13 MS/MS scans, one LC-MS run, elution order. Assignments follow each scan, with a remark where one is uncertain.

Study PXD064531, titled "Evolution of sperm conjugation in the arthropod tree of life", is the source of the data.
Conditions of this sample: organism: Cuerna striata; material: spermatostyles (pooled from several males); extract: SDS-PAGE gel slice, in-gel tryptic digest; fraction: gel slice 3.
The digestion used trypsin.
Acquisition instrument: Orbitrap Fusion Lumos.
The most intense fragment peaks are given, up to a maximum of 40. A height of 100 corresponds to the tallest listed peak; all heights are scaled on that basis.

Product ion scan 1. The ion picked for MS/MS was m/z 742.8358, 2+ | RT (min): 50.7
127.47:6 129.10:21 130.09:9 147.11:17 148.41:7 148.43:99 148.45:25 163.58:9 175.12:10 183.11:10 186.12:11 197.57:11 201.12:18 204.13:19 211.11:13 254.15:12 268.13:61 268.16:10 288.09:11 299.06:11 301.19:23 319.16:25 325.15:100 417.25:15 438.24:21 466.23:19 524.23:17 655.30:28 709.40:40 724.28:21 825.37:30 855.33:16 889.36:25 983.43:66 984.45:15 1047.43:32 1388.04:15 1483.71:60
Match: LN[-17.0265]GGLGTSM[+15.9949]GC[+57.0215]HGPK
Chance of being right: 0.70
Alternatives: n/a
Ion assignments:
127.47 6 ?
129.10 21 y1-H2O
130.09 9 y1-NH3
147.11 17 y1
148.41 7 ?
148.43 99 ?
148.45 25 ?
163.58 9 ?
175.12 10 ?
183.11 10 a2
186.12 11 ?
197.57 11 ?
201.12 18 ?
204.13 19 ?
211.11 13 b2
254.15 12 ?
268.13 61 b3
268.16 10 ?
288.09 11 ?
299.06 11 ?
301.19 23 y3
319.16 25 ?
325.15 100 b4
417.25 15 ?
438.24 21 ?
466.23 19 ?
524.23 17 y10++
655.30 28 y6
709.40 40 ?
724.28 21 ?
825.37 30 y8-CH4SO
855.33 16 ?
889.36 25 y8
983.43 66 y10-CH4SO
984.45 15 ?
1047.43 32 b11
1388.04 15 ?
1483.71 60 ?

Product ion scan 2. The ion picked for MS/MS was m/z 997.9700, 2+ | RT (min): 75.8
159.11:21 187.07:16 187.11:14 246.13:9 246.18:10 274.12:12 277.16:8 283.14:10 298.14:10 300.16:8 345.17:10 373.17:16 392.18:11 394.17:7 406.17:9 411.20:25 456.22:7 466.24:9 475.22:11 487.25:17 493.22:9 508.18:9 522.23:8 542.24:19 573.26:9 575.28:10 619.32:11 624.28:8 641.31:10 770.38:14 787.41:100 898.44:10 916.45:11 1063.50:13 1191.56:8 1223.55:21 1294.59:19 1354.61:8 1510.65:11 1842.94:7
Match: SVGEITNAC[+57.0215]FEPANQMVK
Chance of being right: 0.90
Alternatives: n/a
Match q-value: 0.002 | Protein match: Tubulin alpha chain (g.28695, A0A1B6G7P2) | Specificity: one end was not made by the enzyme | Order not shown by the fragments: S1-V2, G3-E4, I5-N7, C9-F10, P12-A13, N14-M16, V17-K18
Ion assignments:
159.11 21 ?
187.07 16 int. GE
187.11 14 b2
246.13 9 ?
246.18 10 y2
274.12 12 ?
277.16 8 ?
283.14 10 int. PAN
298.14 10 int. EPA
300.16 8 ?
345.17 10 a4
373.17 16 b4
392.18 11 ?
394.17 7 ?
406.17 9 ?
411.20 25 int. PANQ
456.22 7 ?
466.24 9 ?
475.22 11 ?
487.25 17 ?
493.22 9 ?
508.18 9 int. AC[+57.0215]FE
522.23 8 ?
542.24 19 int. PANQM
573.26 9 ?
575.28 10 ?
619.32 11 y5
624.28 8 ?
641.31 10 int. PANQMV
770.38 14 y7-NH3
787.41 100 y7
898.44 10 y8-H2O
916.45 11 y8
1063.50 13 ?
1191.56 8 ?
1223.55 21 y10
1294.59 19 y11
1354.61 8 ?
1510.65 11 ?
1842.94 7 ?

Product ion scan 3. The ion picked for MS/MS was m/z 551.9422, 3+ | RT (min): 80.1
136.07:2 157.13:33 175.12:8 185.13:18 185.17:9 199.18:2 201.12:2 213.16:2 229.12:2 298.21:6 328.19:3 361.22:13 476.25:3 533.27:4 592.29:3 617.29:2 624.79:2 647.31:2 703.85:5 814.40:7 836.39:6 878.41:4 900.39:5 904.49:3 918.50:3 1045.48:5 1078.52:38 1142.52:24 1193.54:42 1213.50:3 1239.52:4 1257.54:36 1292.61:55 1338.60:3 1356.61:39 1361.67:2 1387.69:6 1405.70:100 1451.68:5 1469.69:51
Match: AILVDLEPGTM[+15.9949]DSVR + a sodium ion in place of a proton (+21.982 Da) (site open)
Chance of being right: 0.90
Alternatives: n/a
Ion assignments:
136.07 2 ?
157.13 33 a2
175.12 8 y1
185.13 18 b2
185.17 9 int. LV-CO
199.18 2 ?
201.12 2 int. DL-CO
213.16 2 int. LV
229.12 2 int. DL
298.21 6 b3
328.19 3 int. LVD
361.22 13 y3
476.25 3 y4
533.27 4 ?
592.29 3 ?
617.29 2 ?
624.79 2 ?
647.31 2 ?
703.85 5 ?
814.40 7 y8-CH4SO
836.39 6 ?
878.41 4 y8
900.39 5 ?
904.49 3 ?
918.50 3 ?
1045.48 5 ?
1078.52 38 y10-CH4SO
1142.52 24 y10
1193.54 42 y11-CH4SO
1213.50 3 ?
1239.52 4 y11-H2O
1257.54 36 y11
1292.61 55 y12-CH4SO
1338.60 3 y12-H2O
1356.61 39 y12
1361.67 2 ?
1387.69 6 ?
1405.70 100 y13-CH4SO
1451.68 5 y13-H2O
1469.69 51 y13

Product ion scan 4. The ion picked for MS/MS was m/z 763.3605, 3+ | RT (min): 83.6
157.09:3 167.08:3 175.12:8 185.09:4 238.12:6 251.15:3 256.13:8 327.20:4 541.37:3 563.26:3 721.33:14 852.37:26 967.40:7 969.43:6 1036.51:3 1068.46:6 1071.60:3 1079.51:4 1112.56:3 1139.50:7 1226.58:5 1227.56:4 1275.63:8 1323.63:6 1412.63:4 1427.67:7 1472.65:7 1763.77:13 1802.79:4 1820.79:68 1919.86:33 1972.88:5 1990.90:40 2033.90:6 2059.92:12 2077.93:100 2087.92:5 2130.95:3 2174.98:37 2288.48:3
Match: no peptide assigned

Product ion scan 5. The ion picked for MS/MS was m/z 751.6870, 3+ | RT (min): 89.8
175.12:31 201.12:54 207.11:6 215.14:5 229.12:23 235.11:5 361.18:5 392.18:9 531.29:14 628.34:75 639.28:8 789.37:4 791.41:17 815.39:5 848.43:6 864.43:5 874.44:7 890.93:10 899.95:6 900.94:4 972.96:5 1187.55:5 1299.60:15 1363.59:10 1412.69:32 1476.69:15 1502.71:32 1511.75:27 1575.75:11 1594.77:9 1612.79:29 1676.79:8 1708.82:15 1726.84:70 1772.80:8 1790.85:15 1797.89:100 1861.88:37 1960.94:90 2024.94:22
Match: no peptide assigned

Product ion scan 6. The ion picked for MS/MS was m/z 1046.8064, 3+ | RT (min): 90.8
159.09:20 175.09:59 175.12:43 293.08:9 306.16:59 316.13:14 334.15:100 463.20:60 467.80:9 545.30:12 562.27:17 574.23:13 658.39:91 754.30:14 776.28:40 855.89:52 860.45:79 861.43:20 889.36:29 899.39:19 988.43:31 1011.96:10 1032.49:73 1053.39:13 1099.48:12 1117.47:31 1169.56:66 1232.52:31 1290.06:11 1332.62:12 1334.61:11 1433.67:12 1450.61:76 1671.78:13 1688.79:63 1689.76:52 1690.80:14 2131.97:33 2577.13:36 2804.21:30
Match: FWEVISDEHGIDPTGTYHGDSDLQLER and a sodium ion in place of a proton (+21.982 Da), position not fixed by the fragments
Chance of being right: 0.90
Alternatives: n/a
Protein match: Tubulin beta chain (g.28965, A0A1B6FQ04)
Ion assignments:
159.09 20 W immonium
175.09 59 ?
175.12 43 y1
293.08 9 ?
306.16 59 a2
316.13 14 int. WE
334.15 100 b2
463.20 60 b3
467.80 9 ?
545.30 12 y4
562.27 17 b4
574.23 13 ?
658.39 91 y5
754.30 14 ?
776.28 40 ?
855.89 52 ?
860.45 79 y7
861.43 20 ?
889.36 29 ?
899.39 19 b7
988.43 31 ?
1011.96 10 ?
1032.49 73 y9
1053.39 13 ?
1099.48 12 ?
1117.47 31 ?
1169.56 66 y10
1232.52 31 y22++
1290.06 11 ?
1332.62 12 y11
1334.61 11 ?
1433.67 12 y12
1450.61 76 b12
1671.78 13 y15-NH3
1688.79 63 y15
1689.76 52 ?
1690.80 14 ?
2131.97 33 ?
2577.13 36 y23
2804.21 30 ?

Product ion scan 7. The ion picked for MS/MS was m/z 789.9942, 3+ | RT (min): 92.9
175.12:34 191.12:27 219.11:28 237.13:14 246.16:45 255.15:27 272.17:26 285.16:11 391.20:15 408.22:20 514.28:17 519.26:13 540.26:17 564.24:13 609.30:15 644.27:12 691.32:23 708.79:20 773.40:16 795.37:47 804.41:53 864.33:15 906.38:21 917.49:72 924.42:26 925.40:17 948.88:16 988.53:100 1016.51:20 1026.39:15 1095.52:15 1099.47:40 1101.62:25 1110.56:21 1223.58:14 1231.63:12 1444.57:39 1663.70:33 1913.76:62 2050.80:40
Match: AFVHWYVGEGMEEGEFSEAR with a calcium ion in place of two protons (+37.947 Da); the site is not settled
Chance of being right: 0.90
Alternatives: n/a
Ion assignments:
175.12 34 y1
191.12 27 a2
219.11 28 b2
237.13 14 ?
246.16 45 y2
255.15 27 ?
272.17 26 ?
285.16 11 ?
391.20 15 ?
408.22 20 ?
514.28 17 ?
519.26 13 ?
540.26 17 ?
564.24 13 b9++
609.30 15 y5
644.27 12 ?
691.32 23 ?
708.79 20 ?
773.40 16 ?
795.37 47 y7
804.41 53 ?
864.33 15 y15++
906.38 21 ?
917.49 72 ?
924.42 26 ?
925.40 17 ?
948.88 16 ?
988.53 100 ?
1016.51 20 ?
1026.39 15 ?
1095.52 15 ?
1099.47 40 ?
1101.62 25 ?
1110.56 21 ?
1223.58 14 ?
1231.63 12 ?
1444.57 39 b12
1663.70 33 ?
1913.76 62 y16
2050.80 40 y17

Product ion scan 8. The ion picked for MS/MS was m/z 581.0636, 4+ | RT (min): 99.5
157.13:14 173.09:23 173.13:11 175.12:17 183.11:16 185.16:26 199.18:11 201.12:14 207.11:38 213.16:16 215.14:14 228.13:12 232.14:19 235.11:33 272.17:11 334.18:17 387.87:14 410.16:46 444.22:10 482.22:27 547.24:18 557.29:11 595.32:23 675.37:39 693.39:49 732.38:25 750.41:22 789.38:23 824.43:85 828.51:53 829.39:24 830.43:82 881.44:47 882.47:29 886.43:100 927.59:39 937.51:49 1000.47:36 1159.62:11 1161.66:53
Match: LLHESLMLVTALNPH[+57.0215]IGYDK
Chance of being right: 0.40
Alternatives: n/a
Ion assignments:
157.13 14 ?
173.09 23 ?
173.13 11 ?
175.12 17 ?
183.11 16 ?
185.16 26 ?
199.18 11 a2
201.12 14 ?
207.11 38 ?
213.16 16 ?
215.14 14 ?
228.13 12 ?
232.14 19 ?
235.11 33 ?
272.17 11 ?
334.18 17 ?
387.87 14 ?
410.16 46 ?
444.22 10 ?
482.22 27 y4
547.24 18 ?
557.29 11 y9++
595.32 23 y5
675.37 39 b6-H2O
693.39 49 b6
732.38 25 ?
750.41 22 ?
789.38 23 y6
824.43 85 b7
828.51 53 ?
829.39 24 ?
830.43 82 ?
881.44 47 ?
882.47 29 ?
886.43 100 y7
927.59 39 ?
937.51 49 b8
1000.47 36 y8
1159.62 11 ?
1161.66 53 ?

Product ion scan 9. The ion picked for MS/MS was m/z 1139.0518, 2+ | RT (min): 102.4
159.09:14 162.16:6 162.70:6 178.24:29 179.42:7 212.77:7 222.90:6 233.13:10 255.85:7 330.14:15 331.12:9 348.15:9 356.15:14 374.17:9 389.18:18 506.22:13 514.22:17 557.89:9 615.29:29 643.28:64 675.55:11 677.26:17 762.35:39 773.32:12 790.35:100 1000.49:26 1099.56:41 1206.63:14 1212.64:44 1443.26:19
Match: LYNDHFPLVIWQTGSGTQSN
Chance of being right: 0.90
Alternatives: n/a
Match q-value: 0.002 | Specificity: one end was not made by the enzyme | Order not shown by the fragments: L1-D4, P7-L8, W11-T17, Q18-N20
Ion assignments:
159.09 14 W immonium
162.16 6 ?
162.70 6 ?
178.24 29 ?
179.42 7 ?
212.77 7 ?
222.90 6 ?
233.13 10 ?
255.85 7 ?
330.14 15 y3-H2O
331.12 9 y3-NH3
348.15 9 y3
356.15 14 ?
374.17 9 b3-NH3
389.18 18 ?
506.22 13 b4
514.22 17 ?
557.89 9 ?
615.29 29 a5
643.28 64 b5
675.55 11 ?
677.26 17 ?
762.35 39 a6
773.32 12 b6-NH3
790.35 100 b6
1000.49 26 b8
1099.56 41 b9
1206.63 14 ?
1212.64 44 b10
1443.26 19 ?

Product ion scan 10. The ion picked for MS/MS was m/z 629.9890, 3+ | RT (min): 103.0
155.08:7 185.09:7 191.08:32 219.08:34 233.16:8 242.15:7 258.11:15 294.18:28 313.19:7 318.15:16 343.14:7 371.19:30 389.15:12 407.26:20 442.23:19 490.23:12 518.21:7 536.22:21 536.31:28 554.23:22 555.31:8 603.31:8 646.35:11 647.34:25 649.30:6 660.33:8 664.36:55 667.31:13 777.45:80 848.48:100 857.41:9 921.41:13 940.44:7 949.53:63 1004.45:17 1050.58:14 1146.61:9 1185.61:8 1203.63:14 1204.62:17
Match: none found

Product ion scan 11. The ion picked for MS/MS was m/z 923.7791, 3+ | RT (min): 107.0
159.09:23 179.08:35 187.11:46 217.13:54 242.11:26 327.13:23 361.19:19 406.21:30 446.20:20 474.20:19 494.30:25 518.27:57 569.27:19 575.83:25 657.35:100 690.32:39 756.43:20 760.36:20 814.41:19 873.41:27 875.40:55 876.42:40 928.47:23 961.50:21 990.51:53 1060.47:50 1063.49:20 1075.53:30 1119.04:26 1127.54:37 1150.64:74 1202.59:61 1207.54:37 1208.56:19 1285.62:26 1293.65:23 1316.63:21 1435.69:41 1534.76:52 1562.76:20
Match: SGPFGQIFRPDNFVFGQGGAGN[+0.9840]NWAK
Chance of being right: 0.85
Alternatives: n/a
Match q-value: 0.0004 | Order not shown by the fragments: S1-P3, F4-G5, Q6-R9, P10-D11, F13-V14, G16-Q17, G18-A20, G21-N22, N23-K26
Ion assignments:
159.09 23 W immonium
179.08 35 ?
187.11 46 ?
217.13 54 ?
242.11 26 b3
327.13 23 int. PDN
361.19 19 int. NFV
406.21 30 ?
446.20 20 b5
474.20 19 int. PDNF
494.30 25 ?
518.27 57 y4
569.27 19 ?
575.83 25 ?
657.35 100 ?
690.32 39 y6
756.43 20 ?
760.36 20 ?
814.41 19 ?
873.41 27 ?
875.40 55 y9
876.42 40 ?
928.47 23 ?
961.50 21 ?
990.51 53 b9
1060.47 50 y11
1063.49 20 ?
1075.53 30 ?
1119.04 26 ?
1127.54 37 ?
1150.64 74 ?
1202.59 61 b11
1207.54 37 y12
1208.56 19 ?
1285.62 26 ?
1293.65 23 ?
1316.63 21 b12
1435.69 41 ?
1534.76 52 a14
1562.76 20 b14

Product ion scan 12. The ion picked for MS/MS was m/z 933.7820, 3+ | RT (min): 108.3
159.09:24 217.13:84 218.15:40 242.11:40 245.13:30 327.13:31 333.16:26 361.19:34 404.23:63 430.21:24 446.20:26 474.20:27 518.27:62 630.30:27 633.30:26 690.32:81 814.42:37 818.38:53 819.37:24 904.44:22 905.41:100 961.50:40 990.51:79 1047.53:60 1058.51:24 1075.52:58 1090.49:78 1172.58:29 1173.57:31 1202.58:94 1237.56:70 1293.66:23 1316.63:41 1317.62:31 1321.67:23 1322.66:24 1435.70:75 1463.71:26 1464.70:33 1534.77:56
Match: SGPFGQIFRPDNFVFGQSGAGN[+0.9840]NWAK
Chance of being right: 0.85
Alternatives: SGPFGQIFRPDNFVFGQSGAGNN[+0.9840]WAK, probability 0.15
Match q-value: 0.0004 | Order not shown by the fragments: S1-P3, F4-G5, Q6-R9, P10-D11, G16-Q17, G19-A20, A25-K26
Ion assignments (top candidate):
159.09 24 W immonium
217.13 84 int. PF-CO
218.15 40 y2
242.11 40 b3
245.13 30 int. PF
327.13 31 int. PDN
333.16 26 int. FGQ
361.19 34 int. NFV
404.23 63 y3
430.21 24 int. PFGQ
446.20 26 b5
474.20 27 int. PDNF
518.27 62 y4
630.30 27 ?
633.30 26 y5
690.32 81 y6
814.42 37 ?
818.38 53 y8
819.37 24 ?
904.44 22 ?
905.41 100 y9
961.50 40 ?
990.51 79 b9
1047.53 60 ?
1058.51 24 ?
1075.52 58 b21-NH3++
1090.49 78 y11
1172.58 29 ?
1173.57 31 ?
1202.58 94 b11
1237.56 70 y12
1293.66 23 ?
1316.63 41 b12
1317.62 31 ?
1321.67 23 ?
1322.66 24 ?
1435.70 75 a13
1463.71 26 b13
1464.70 33 ?
1534.77 56 ?

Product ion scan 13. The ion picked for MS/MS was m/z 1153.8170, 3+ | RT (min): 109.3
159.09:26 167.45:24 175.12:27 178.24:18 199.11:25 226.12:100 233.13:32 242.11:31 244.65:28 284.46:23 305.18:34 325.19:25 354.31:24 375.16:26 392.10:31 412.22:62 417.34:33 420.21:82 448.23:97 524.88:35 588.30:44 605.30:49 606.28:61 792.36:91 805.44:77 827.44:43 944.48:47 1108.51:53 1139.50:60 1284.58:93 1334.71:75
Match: EKLDGLYEC[+57.0215]ILC[+57.0215]AC[+57.0215]C[+57.0215]STSC[+57.0215]PSYWWN[+0.9840]GTK
Chance of being right: 0.60
Alternatives: n/a
Ion assignments:
159.09 26 W immonium
167.45 24 ?
175.12 27 ?
178.24 18 ?
199.11 25 ?
226.12 100 ?
233.13 32 ?
242.11 31 ?
244.65 28 ?
284.46 23 ?
305.18 34 y3
325.19 25 ?
354.31 24 ?
375.16 26 ?
392.10 31 int. C[+57.0215]AC[+57.0215]
412.22 62 ?
417.34 33 ?
420.21 82 y4
448.23 97 ?
524.88 35 ?
588.30 44 ?
605.30 49 ?
606.28 61 y5
792.36 91 y6
805.44 77 ?
827.44 43 ?
944.48 47 ?
1108.51 53 b9
1139.50 60 y9
1284.58 93 ?
1334.71 75 ?